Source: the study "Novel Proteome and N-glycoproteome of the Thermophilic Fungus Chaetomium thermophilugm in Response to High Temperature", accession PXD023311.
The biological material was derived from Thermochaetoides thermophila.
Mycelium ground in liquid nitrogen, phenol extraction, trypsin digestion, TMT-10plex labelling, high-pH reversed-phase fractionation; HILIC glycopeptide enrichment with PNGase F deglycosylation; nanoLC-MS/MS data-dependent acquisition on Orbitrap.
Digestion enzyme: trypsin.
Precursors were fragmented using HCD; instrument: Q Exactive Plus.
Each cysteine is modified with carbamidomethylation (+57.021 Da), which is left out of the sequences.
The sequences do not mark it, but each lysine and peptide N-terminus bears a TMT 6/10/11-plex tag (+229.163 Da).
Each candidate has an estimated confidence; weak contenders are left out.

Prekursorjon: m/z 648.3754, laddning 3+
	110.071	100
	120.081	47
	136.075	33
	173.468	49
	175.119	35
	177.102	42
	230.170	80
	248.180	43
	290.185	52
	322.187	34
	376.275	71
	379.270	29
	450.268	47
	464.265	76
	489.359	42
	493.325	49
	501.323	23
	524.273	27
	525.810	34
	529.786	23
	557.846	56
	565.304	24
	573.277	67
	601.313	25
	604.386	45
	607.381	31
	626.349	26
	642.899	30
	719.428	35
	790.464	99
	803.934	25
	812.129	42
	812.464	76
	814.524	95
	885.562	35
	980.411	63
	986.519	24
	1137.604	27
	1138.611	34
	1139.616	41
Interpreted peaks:
110.071	immonium H
120.081	immonium F
230.170	tag ion
376.275	y1
464.265	b6²⁺
489.359	y2
529.786	b7²⁺
565.304	b8²⁺
604.386	y3
719.428	b4
790.464	b5
814.524	y5
885.562	y6
Proposed sequence: LTFQAHMAPLDIK (prob. 99%)
Formula: C84[13C]8H149N19[15N]2O22S | Mass error: -3.7 ppm | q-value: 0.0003 | Precursor neutral mass: 1942.104 Da